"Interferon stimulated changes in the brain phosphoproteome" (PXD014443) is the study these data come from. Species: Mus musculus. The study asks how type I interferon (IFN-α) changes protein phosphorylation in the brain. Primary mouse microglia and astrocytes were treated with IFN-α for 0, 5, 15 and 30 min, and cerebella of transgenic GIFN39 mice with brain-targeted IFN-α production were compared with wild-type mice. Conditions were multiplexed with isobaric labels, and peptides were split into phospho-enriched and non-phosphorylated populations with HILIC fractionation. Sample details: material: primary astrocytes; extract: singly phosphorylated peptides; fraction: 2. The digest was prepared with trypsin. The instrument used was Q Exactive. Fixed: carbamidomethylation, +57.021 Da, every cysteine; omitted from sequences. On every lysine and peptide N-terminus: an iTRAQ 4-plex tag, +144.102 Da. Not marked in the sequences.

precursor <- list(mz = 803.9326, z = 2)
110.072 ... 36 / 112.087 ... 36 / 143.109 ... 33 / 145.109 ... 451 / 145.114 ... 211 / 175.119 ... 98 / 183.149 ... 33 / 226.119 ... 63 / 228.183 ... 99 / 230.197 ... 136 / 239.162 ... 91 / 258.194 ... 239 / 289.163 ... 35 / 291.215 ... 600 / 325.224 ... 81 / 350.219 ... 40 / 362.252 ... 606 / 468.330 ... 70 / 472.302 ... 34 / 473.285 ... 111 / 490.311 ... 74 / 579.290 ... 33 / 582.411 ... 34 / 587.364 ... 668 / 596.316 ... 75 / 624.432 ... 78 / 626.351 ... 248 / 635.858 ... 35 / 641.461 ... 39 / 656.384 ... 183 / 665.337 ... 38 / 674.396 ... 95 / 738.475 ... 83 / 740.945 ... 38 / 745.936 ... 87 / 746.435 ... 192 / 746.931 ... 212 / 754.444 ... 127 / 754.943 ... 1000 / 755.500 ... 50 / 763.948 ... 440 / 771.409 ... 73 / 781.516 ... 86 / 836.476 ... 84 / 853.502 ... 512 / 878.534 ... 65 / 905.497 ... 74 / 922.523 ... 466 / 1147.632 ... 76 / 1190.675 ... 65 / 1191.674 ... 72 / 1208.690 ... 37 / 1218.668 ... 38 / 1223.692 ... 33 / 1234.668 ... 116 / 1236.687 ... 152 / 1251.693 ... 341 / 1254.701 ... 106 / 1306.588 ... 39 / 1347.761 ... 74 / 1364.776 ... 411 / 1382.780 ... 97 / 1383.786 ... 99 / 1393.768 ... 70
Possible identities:
- LPLRNDS[Phospho]PQAK (0.99)
Mods: phosphorylation on S7
Elemental formula: C61[13C]6H116N19[15N]2O22P
Error: +1.4 ppm
Protein: Zinc finger CCHC domain-containing protein 9 (Zcchc9, Q8R1J3)
Organism: Mus musculus
Neutral mass: 1605.851 Da
Identified fragments: 754.943 (parent-98^2), 587.364 (y4), 362.252 (y2), 291.215 (y1), 853.502 (b6), 922.523 (b7-98), 145.109 (intact tag), 1251.693 (y10-98), 626.351 (y10-98^2), 258.194 (b1), 656.384 (y5-98), 230.197 (a1), 473.285 (y3-17), 836.476 (b6-17), 738.475 (b5), 624.432 (b4), 1147.632 (b9-98), 596.316 (int(PLRND)), 490.311 (y3), 771.409 (y6-98), 468.330 (b3), 226.119 (int(PQ)), 1218.668 (b10-98), 112.087 (imm. R-17), 472.302 (y3-18)